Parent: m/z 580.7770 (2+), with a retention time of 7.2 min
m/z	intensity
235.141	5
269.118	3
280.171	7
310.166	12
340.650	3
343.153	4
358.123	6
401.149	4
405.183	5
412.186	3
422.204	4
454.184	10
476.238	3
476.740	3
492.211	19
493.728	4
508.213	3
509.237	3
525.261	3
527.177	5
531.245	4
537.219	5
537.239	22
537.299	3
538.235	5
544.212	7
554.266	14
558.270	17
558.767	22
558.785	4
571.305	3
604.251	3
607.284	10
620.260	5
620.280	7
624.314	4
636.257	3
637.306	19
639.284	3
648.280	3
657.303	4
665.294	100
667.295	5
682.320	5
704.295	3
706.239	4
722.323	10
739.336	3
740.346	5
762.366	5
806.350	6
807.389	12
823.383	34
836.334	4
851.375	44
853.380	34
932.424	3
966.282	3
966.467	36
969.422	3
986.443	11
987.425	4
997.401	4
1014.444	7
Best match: [+57.0215]-HLNDQWYK (likely); or H[+57.0215]LNDQWYK (long shot)
The doubt is over which residue is modified.
Marked peaks for the first candidate: 665.294 [b5]; 851.375 [b6]; 966.467 [y7]; 853.380 [y6]; 823.383 [a6]; 537.239 [b4]; 637.306 [a5]; 986.443 [a7]; 722.323 [y5-NH3]; 607.284 [y4-NH3]; 544.212 [int. NDQW]; 1014.444 [b7]; 405.183 [b3-NH3]; 624.314 [y4]; 997.401 [b7-NH3]; 739.336 [y5]; 648.280 [b5-NH3]

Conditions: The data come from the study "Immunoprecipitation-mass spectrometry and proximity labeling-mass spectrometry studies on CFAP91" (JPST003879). The sample material stems from Mus musculus. Sample conditions: method: nanoLC-MS/MS, timsTOF Pro. Proteins were subjected to digestion with trypsin.